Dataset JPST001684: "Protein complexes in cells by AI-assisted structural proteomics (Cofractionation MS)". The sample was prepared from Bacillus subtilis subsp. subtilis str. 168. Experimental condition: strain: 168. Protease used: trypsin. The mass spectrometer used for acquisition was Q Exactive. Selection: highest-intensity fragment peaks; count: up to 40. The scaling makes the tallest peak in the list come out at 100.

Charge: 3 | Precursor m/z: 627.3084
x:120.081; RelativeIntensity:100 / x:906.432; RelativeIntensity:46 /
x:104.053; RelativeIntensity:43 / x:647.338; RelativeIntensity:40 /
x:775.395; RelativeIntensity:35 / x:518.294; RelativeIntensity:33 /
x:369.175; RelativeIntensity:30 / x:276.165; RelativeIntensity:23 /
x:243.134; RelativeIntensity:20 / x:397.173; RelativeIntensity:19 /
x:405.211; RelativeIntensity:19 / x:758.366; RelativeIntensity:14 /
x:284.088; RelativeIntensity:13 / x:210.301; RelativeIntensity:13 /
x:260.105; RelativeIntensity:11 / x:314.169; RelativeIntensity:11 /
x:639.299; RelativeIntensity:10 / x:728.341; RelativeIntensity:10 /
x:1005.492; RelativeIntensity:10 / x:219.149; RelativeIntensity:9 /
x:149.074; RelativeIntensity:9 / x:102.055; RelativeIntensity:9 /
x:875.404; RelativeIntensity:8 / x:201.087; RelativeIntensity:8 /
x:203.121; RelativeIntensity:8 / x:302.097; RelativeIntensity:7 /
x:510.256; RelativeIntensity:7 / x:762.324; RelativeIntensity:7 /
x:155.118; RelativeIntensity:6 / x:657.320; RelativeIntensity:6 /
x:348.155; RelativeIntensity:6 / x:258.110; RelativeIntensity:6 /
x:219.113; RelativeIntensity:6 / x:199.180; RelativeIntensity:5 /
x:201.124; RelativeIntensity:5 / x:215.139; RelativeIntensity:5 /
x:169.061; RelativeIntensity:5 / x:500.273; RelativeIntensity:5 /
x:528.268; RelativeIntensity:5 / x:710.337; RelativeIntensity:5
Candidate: EGDILEAFVMQEIERT, 99%
Calculated monoisotopic mass: 1878.9033 Da
Matched intensity: 86%
Backbone bonds with an ion: 11 of 15
Taxon: Bacillus subtilis
Observed mass: 1878.903 Da
Order not fixed by the main ion series: E1-D3, R15-T16
Marked peaks: {"120.08": "F immonium", "906.43": "y7", "104.05": "M immonium", "647.34": "y5", "775.40": "y6", "518.29": "y4", "276.17": "y2", "243.13": "int. LE", "397.17": "b4-H2O", "405.21": "y3", "758.37": "y6-NH3", "284.09": "b3-H2O", "260.11": "int. MQ", "314.17": "int. LEA", "639.30": "b6-H2O", "728.34": "b7", "1005.49": "y8", "102.06": "a1", "875.40": "b8", "201.09": "int. EA", "302.10": "b3", "510.26": "b5-H2O", "657.32": "b6", "348.16": "int. EAF", "258.11": "int. QE", "219.11": "int. AF", "215.14": "int. LE-CO", "169.06": "b2-H2O", "500.27": "y4-H2O", "528.27": "b5", "710.34": "b7-H2O"}